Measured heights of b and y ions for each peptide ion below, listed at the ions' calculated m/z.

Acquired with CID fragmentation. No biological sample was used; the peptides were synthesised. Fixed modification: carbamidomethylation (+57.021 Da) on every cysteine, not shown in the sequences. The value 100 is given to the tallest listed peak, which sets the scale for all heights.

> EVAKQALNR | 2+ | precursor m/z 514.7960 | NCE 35
175.119 16 y1
229.118 6 b2
237.145 1 y4(2+)
289.162 12 y2
300.155 7 b3
301.174 1 y5(2+)
314.177 2 b6(2+)
365.222 29 y6(2+)
400.741 60 y7(2+)
402.246 20 y3
428.250 5 b4
450.275 49 y8(2+)
473.283 63 y4
556.309 6 b5
601.342 100 y5
627.346 4 b6
729.437 15 y6
740.430 3 b7
800.474 19 y7
854.473 8 b8
899.542 1 y8

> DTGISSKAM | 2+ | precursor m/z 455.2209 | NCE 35
150.058 8 y1
217.082 18 b2
221.095 6 y2
262.131 1 y5(2+)
274.103 8 b3
318.673 1 y6(2+)
345.177 1 b7(2+)
347.184 2 y7(2+)
349.190 4 y3
380.695 5 b8(2+)
387.187 47 b4
397.707 2 y8(2+)
436.222 13 y4
474.219 7 b5
523.254 100 y5
561.251 3 b6
636.339 7 y6
689.346 8 b7
693.360 35 y7
760.384 26 b8
794.408 1 y8

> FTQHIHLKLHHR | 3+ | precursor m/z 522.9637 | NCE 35
156.593 1 y2(2+)
175.119 12 y1
225.122 4 y3(2+)
249.123 11 b2
281.664 4 y4(2+)
312.178 12 y2
314.166 1 b5(2+)
345.712 9 y5(2+)
377.182 3 b3
382.696 6 b6(2+)
402.254 23 y6(2+)
439.238 6 b7(2+)
449.237 33 y3
470.783 51 y7(2+)
503.285 29 b8(2+)
514.241 91 b4
527.325 6 y8(2+)
559.827 12 b9(2+)
562.321 45 y4
595.854 100 y9(2+)
627.325 13 b5
628.357 9 b10(2+)
659.884 95 y10(2+)
690.416 17 y5
696.886 42 b11(2+)
710.408 52 y11(2+)
764.384 14 b6
803.500 10 y6
877.468 12 b7
940.559 5 y7
1005.563 2 b8
1053.643 1 y8
1118.647 1 b9
1255.706 1 b10

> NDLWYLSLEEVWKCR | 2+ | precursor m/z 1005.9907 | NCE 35
335.150 6 y2
343.161 14 b3
463.245 19 y3
529.241 13 b4
560.284 1 y8(2+)
649.324 36 y4
660.342 4 y10(2+)
692.304 18 b5
741.874 15 y11(2+)
748.392 17 y5
805.388 11 b6
877.435 30 y6
892.420 100 b7
1006.477 1 y7
1119.562 17 y8
1134.547 4 b9
1206.594 54 y9
1263.589 4 b10
1319.678 30 y10
1362.658 5 b11
1482.741 19 y11
1548.737 2 b12
1668.820 2 y12
1836.863 1 b14

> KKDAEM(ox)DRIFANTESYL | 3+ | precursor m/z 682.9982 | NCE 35
222.134 1 b4(2+)
257.197 2 b2
295.165 8 y2
360.173 15 b6(2+)
372.224 6 b3
382.197 12 y3
443.261 3 b4
495.737 8 b8(2+)
511.240 9 y4
552.279 100 b9(2+)
572.304 11 b5
607.314 21 y10(2+)
612.288 23 y5
625.814 41 b10(2+)
661.332 42 b11(2+)
664.828 57 y11(2+)
718.354 24 b12(2+)
719.339 3 b6
726.330 6 y6
738.345 3 y12(2+)
768.877 9 b13(2+)
797.368 5 y7
833.399 42 b14(2+)
834.366 17 b7
876.915 95 b15(2+)
944.436 3 y8
958.446 93 b16(2+)
959.946 41 y16(2+)
990.467 10 b8
1057.520 1 y9
1103.551 24 b9
1250.620 1 b10
1321.657 1 b11
1435.700 1 b12

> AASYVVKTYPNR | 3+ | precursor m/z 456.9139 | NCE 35
143.081 8 b2
175.119 1 y1
193.611 3 y3(2+)
230.114 3 b3
275.143 1 y4(2+)
289.162 1 y2
325.666 2 y5(2+)
360.208 4 b7(2+)
386.215 41 y3
389.714 7 y6(2+)
393.177 5 b4
410.732 1 b8(2+)
439.248 21 y7(2+)
488.782 29 y8(2+)
492.245 13 b5
492.263 13 b9(2+)
540.790 1 b10(2+)
549.278 3 y4
570.314 25 y9(2+)
591.314 4 b6
613.830 100 y10(2+)
649.349 10 y11(2+)
650.326 9 y5
719.409 1 b7
778.421 1 y6
820.456 2 b8
877.489 1 y7
983.520 1 b9
1080.572 1 b10

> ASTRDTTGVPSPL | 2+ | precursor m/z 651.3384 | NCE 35
229.155 25 y2
260.124 1 b3
316.187 1 y3
367.177 1 b7(2+)
413.239 51 y4
416.225 1 b4
445.222 1 b9(2+)
493.749 2 b10(2+)
512.308 2 y5
521.780 1 y10(2+)
531.252 1 b5
537.265 2 b11(2+)
569.329 2 y6
572.304 1 y11(2+)
585.791 2 b12(2+)
632.300 1 b6
670.377 1 y7
733.348 4 b7
771.425 1 y8
790.369 2 b8
886.452 1 y9
889.437 100 b9
986.490 1 b10
1042.553 1 y10
1073.522 14 b11
1143.600 1 y11